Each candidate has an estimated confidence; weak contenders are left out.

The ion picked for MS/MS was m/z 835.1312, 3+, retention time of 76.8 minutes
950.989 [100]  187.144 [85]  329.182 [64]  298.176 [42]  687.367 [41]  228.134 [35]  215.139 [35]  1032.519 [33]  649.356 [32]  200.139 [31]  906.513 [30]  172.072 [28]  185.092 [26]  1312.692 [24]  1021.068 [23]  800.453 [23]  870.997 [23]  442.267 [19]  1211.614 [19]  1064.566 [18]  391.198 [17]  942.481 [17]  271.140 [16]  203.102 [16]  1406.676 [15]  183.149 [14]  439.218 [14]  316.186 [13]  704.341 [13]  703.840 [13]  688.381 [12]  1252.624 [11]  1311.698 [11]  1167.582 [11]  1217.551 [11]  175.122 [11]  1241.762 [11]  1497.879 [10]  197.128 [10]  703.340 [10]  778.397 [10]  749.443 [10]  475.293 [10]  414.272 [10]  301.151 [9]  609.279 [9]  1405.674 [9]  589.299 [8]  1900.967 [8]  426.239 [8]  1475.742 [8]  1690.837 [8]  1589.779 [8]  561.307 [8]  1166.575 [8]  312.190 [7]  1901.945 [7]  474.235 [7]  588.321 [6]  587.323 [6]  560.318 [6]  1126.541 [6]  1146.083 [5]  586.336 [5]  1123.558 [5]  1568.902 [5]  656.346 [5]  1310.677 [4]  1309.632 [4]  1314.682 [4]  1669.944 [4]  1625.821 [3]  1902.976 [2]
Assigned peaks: y4 475.29, y6 +PD 687.37, y7 +L 800.45, y11 1241.76, y14 +GQA 1497.88, y14²⁺ 749.44, y15 +A 1568.90, y16 +T 1669.94, y17²⁺ +A 871.00, y18²⁺ +A 906.51, y20²⁺ +TQ 1021.07, b2 +TT 203.10, b3 +L 316.19, b2-H2O 185.09, b3-H2O 298.18, int QAA 271.14, int TQA 301.15
Suggested sequence: TTLFTQAATAGQASLLKLPDNTLK (very high, 99%)
Molecular formula: C111H187N29O36; Calculated monoisotopic mass: 2502.3694 Da; Error: +1.0 ppm; Intensity explained: 26%; From protein: YEATS domain-containing protein 2 (Yeats2, Q3TUF7); Position in protein: 892-915; Species: Mus musculus
Likely co-fragmented peptide: TINLYPLTNYTFGTKEPLYEK/3 at m/z 835.77, with b2 215.14, b3 329.18, y3 439.22, b4 442.27, y5 649.36, y6 778.40, y9 1064.57, y12 1475.74, y13 1589.78, y14 1690.84, y16 1900.97

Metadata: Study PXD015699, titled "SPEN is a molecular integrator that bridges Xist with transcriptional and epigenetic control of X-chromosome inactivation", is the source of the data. The sample was prepared from Mus musculus. Sample details: material: nuclear extract; extract: GFP-trap immunoprecipitate. Protease: trypsin. Mass spectrometer Q Exactive HF-X, fragmentation HCD.